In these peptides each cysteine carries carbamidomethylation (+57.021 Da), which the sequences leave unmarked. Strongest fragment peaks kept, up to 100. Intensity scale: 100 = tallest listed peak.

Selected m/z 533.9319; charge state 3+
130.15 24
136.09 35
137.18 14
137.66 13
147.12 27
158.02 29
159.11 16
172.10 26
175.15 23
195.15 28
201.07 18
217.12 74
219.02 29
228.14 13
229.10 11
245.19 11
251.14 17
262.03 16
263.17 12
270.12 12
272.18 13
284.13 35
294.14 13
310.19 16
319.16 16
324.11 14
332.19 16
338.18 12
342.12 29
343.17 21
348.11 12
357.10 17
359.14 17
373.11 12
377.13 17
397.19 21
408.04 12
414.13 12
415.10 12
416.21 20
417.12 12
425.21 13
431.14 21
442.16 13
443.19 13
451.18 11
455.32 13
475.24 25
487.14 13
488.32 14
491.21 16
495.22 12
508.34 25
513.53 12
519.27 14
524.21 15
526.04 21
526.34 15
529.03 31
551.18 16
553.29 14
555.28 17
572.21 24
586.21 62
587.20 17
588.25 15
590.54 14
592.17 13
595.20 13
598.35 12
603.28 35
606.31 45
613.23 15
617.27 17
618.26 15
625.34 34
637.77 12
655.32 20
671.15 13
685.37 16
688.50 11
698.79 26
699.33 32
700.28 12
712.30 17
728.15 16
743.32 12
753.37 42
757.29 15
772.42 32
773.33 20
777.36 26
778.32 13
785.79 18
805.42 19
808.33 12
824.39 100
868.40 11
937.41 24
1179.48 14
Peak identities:
| m/z | ion |
|---|---|
| 147.12 | y1 |
| 195.15 | b2 |
| 284.13 | y2 |
| 324.11 | b3-H2O |
| 342.12 | b3 |
| 397.19 | y3 |
| 451.18 | y7^2 |
| 488.32 | b8^2 |
| 526.34 | y4 |
| 529.03 | b9-H2O^2 |
| 586.21 | b5 |
| 587.20 | b5 isotope |
| 625.34 | y5 |
| 699.33 | b6 |
| 700.28 | b6 isotope |
| 772.42 | y6 |
| 773.33 | y6 isotope |
Ranked matches:
* GHFEDIEFVELHK (0.99)
Mods: none
Theoretical neutral mass: 1598.7729 Da
Precursor error: +0.6 ppm
Explained intensity: 22%
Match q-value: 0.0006
Order taken from the database: G1-H2, E4-D5

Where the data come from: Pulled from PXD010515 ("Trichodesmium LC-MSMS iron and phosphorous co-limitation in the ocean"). The sample was taken from Trichodesmium erythraeum IMS101. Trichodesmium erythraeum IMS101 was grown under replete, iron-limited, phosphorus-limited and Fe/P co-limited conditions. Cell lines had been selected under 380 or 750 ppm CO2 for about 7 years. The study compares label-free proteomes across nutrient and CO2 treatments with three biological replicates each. Conditions of this sample: strain: IMS101. Cleaved with trypsin. Instrument = Orbitrap Fusion. The fragment scans are low resolution (about ±0.5 m/z).